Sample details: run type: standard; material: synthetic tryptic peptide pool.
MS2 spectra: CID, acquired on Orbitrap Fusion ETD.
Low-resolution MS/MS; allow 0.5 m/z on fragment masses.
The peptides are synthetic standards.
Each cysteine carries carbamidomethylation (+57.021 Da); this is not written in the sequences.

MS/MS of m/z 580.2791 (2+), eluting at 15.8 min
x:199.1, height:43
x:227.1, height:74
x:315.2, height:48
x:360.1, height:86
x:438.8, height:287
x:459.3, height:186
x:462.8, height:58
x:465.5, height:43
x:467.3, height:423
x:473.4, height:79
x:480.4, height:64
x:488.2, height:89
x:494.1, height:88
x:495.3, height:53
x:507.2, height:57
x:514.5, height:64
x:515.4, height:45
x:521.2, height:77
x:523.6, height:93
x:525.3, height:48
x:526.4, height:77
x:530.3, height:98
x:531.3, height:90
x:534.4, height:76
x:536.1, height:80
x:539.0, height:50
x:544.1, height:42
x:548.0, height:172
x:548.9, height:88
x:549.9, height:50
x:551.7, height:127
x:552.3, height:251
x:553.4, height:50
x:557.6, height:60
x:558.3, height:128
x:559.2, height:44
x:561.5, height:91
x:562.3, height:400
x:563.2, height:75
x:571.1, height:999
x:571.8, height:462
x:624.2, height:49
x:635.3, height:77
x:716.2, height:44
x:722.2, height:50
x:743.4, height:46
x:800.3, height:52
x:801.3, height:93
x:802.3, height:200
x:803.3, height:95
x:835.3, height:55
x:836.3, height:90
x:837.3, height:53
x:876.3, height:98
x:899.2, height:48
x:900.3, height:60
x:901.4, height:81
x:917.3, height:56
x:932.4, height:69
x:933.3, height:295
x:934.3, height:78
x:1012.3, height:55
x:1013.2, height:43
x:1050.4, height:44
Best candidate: [+26.0157]-ISGPGSM[+15.9949]GAGQR
Estimated confidence: likely, 80%
Could also be: something else, long shot, 20%
Annotated peaks: 571.1 parent-H2O++, 467.3 y10++, 933.3 y10, 438.8 y9++, 876.3 y9, 488.2 y5, 360.1 y3, 934.3 y10 iso1, 635.3 y6, 227.1 b2, 507.2 b6-H2O, 800.3 b9, 722.2 y7, 525.3 b6, 199.1 a2